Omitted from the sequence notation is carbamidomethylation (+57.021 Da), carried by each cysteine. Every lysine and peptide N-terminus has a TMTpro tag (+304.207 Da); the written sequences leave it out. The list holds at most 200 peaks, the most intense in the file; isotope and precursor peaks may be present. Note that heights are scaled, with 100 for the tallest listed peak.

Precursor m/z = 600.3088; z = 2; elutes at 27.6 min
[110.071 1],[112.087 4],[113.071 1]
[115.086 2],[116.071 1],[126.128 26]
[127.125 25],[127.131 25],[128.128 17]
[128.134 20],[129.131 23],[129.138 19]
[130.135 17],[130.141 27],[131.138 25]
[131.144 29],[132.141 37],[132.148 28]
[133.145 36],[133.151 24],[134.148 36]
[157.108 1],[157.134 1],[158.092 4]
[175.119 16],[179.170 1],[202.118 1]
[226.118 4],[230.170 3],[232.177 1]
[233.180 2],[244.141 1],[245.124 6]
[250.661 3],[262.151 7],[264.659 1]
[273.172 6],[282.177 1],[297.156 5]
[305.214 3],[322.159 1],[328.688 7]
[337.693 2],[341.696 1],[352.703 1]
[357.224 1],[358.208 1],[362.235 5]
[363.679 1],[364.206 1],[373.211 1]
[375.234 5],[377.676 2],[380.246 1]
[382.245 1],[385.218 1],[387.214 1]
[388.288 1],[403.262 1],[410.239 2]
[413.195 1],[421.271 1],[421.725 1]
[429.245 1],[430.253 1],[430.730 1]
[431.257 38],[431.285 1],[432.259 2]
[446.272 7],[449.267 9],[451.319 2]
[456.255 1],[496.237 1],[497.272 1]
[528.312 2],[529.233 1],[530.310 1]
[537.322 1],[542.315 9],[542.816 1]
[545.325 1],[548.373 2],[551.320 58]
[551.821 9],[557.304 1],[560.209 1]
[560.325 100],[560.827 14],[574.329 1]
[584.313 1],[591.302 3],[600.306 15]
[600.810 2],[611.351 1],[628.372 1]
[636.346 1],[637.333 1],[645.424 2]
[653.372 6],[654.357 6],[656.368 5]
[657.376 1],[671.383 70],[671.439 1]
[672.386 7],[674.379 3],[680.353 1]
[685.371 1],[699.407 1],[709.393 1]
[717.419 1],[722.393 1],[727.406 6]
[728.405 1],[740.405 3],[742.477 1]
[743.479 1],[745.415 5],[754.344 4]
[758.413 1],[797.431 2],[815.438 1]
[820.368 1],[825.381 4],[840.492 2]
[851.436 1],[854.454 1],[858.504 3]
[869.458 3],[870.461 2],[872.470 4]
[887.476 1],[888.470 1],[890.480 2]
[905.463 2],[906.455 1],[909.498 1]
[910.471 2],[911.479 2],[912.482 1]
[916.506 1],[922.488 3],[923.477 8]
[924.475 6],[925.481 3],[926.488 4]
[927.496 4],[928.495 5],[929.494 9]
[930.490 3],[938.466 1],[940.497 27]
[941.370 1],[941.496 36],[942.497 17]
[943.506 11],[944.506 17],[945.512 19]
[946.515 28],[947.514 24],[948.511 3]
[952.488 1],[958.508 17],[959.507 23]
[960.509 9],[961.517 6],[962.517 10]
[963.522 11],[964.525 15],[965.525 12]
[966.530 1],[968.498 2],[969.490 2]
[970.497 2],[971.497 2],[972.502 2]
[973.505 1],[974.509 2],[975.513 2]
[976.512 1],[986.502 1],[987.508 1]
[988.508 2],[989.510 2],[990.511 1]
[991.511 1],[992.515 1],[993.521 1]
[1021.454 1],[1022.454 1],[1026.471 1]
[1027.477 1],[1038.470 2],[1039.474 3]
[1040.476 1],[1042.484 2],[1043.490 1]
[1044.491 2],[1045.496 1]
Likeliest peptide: GS[Phospho]PQAISR - 99%
Mods: phosphorylation on S2 | Molecular formula: C41[13C]7H84N13[15N]2O18P | Bonds covered: 7 of 7 | Protein: Protein ELYS (AHCTF1, Q8WYP5) | Protein positions: 1159-1166
Fragment matches:
112.087	imm(R-NH3)
126.128	reporter
127.125	reporter
127.131	reporter
128.128	reporter
128.134	reporter
129.131	reporter
129.138	reporter
130.135	reporter
130.141	reporter
131.138	reporter
131.144	reporter
132.141	reporter
132.148	reporter
133.145	reporter
133.151	reporter
134.148	reporter
157.108	y1-H2O
158.092	y1-NH3
175.119	y1
244.141	y2-H2O
245.124	y2-NH3
262.151	y2
297.156	internal PQA
305.214	intact tag
357.224	y3-H2O
358.208	y3-NH3
362.235	b1
375.234	y3
410.239	internal PQAI
429.245	y4-NH3
431.257	b2-H3PO4
432.259	b2-H3PO4 isotope
446.272	y4
497.272	internal PQAIS
528.312	b3-H3PO4
529.233	b2
551.320	p-H3PO4++
551.821	p-H3PO4++ isotope
557.304	y5-NH3
574.329	y5
591.302	p-H2O++
600.306	p++
600.810	p++ isotope
653.372	y6-H2O
654.357	y6-NH3
656.368	b4-H3PO4
657.376	b4-H3PO4 isotope
671.383	y6
672.386	y6 isotope
727.406	b5-H3PO4
728.405	b5-H3PO4 isotope
740.405	y7-H3PO4
754.344	b4
820.368	y7-H2O
825.381	b5
840.492	b6-H3PO4
910.471	a6
911.479	a6 isotope
912.482	a6 2nd isotope
938.466	b6

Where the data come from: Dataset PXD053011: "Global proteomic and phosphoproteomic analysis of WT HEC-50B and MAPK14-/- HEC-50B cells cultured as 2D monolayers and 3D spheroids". In terms of species, the sample is from Homo sapiens. Experimental condition: strain: HEC-50B; material: cells; time: 12 days culture; extract: phosphopeptides (Fe-NTA enrichment); mixed conditions: wild type and MAPK14 knockout, 2D monolayer and 3D spheroid; fraction: 1. Proteins were cut into peptides with trypsin. Recorded with HCD fragmentation (instrument: Orbitrap Exploris 480).